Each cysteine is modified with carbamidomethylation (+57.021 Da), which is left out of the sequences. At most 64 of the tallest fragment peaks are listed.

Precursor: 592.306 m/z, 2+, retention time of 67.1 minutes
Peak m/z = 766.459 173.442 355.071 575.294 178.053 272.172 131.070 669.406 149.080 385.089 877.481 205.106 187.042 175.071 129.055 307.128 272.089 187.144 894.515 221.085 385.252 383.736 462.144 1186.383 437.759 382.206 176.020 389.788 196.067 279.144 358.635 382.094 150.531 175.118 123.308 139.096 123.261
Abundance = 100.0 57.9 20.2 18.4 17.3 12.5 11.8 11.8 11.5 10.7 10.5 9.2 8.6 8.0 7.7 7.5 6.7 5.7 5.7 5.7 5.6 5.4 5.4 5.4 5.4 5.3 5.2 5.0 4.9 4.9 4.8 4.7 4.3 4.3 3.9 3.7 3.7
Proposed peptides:
- SSDQPGNLLPR: confident, 99%
PTMs: none
Formula: C49H82N16O18
Intensity explained: 40%
Backbone bonds with an ion: 7 of 10
Stretches of unproven order: G6-L8
Fragment ions:
| m/z | ion |
|---|---|
| 175.071 | b2 |
| 175.118 | y1 |
| 272.089 | b3-H2O |
| 272.172 | y2 |
| 383.736 | y7++ |
| 385.252 | y3 |
| 669.406 | y6 |
| 766.459 | y7 |
| 877.481 | y8-NH3 |
| 894.515 | y8 |

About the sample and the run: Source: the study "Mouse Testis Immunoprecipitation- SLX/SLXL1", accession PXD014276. Organism of origin: Mus musculus. Immunoprecipitation of SLX/SLXL1 from mouse testis lysate followed by mass spectrometry. Testes from wild type, Slx knockout, Slxl1 knockout and double knockout males were compared to identify interacting proteins. Sample conditions: material: testis lysate; treatment: SLX/SLXL1 antibody immunoprecipitation. Proteins were digested with trypsin. Peptides were fragmented with HCD.